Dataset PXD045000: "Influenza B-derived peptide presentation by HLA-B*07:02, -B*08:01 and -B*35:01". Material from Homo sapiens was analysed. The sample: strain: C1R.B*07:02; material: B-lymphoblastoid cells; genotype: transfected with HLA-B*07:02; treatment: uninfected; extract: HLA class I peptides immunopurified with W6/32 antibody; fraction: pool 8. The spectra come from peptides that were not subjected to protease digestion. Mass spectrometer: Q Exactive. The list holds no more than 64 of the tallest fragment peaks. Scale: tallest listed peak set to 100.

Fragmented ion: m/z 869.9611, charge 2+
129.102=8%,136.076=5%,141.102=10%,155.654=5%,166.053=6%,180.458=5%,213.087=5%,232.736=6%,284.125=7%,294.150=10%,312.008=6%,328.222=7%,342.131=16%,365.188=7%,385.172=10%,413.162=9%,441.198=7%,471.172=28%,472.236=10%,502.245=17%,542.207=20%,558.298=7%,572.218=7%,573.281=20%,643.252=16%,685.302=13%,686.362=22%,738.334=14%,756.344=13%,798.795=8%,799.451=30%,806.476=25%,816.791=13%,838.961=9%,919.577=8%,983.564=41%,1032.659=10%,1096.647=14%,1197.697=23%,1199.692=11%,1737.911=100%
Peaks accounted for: 166.05 y(1) +M(ox), 294.15 y(2) +K, 365.19 y(3) +A, 502.25 y(4) +H, 573.28 y(5) +A, 686.36 y(6) +L, 799.45 y(7) +L, 983.56 y(9) +IA, 1096.65 y(10) +L, 1197.70 y(11) +T, 284.13 b(3) +APD, 413.16 b(4) +E, 542.21 b(5) +E, 643.25 b(6) +T, 756.34 b(7) +L, 919.58 y(9)-CH4SO, 1032.66 y(10)-CH4SO, 738.33 b(7)-H2O, 141.10 a(2), 385.17 a(4), 213.09 internal-PD, 328.22 internal-TLI, 342.13 internal-PDE, 471.17 internal-PDEE, 572.22 internal-PDEET, 685.30 internal-PDEETL
Best candidate: APDEETLIALLAHAKM(ox), probability 0.90
PTMs: oxidation on M16
Elemental formula: C76H127N19O25S
Mass error: +6.0 ppm
Share of listed intensity explained: 63%
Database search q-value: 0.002
Protein: Peptidyl-tRNA hydrolase 2, mitochondrial (PTRH2, Q9Y3E5)
Organism: Homo sapiens
Residues whose order the peaks leave open: A1-D3, I8-A9